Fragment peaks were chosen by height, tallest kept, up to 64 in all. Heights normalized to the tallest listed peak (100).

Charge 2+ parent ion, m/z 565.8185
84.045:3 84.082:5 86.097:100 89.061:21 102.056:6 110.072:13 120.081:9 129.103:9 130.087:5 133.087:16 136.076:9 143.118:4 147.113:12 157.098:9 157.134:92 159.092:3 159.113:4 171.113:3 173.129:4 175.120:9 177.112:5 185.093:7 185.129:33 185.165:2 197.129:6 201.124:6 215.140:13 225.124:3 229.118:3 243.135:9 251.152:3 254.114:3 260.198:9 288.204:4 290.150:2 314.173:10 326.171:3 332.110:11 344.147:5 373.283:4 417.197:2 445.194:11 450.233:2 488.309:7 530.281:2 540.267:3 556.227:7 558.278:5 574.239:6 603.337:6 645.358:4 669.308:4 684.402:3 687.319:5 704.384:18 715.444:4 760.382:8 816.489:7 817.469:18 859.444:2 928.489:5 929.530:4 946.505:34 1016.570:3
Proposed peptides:
  AIELTDDLIK	99%
Modifications: none
Calculated mass: 1129.6231 Da
Share of listed intensity explained: 68%
Cleavages seen: 8 of 9
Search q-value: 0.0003
Protein's organism: Streptomyces rimosus
Measured neutral mass: 1129.622 Da
Stretches of unproven order: A1-I2
Identified fragments:
- 147.113: y1
- 260.198: y2
- 373.283: y3
- 488.309: y4
- 603.337: y5
- 704.384: y6
- 817.469: y7
- 946.505: y8
- 185.129: b2
- 314.173: b3
- 129.103: y1-H2O
- 130.087: y1-NH3
- 157.134: a2
- 197.129: internal-LT-H2O
- 201.124: internal-DL-CO
- 215.140: internal-LT
- 225.124: internal-IE-H2O
- 229.118: internal-DL
- 243.135: internal-IE
- 332.110: internal-TDD
- 344.147: internal-DDL
- 445.194: internal-LTDD
- 84.045: immonium E-H2O
- 84.082: immonium K-NH3
- 86.097: immonium L/I
- 102.056: immonium E

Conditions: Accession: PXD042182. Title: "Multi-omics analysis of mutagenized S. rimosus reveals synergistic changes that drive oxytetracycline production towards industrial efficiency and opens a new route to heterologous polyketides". The sample was obtained from Streptomyces rimosus subsp. rimosus. Conditions of this sample: material: cells. Peptides were produced with trypsin as the protease. For these measurements the instrument was Q Exactive HF. These are deconvoluted peaks, so an ion of higher charge, the precursor included, can appear at its 1+ m/z.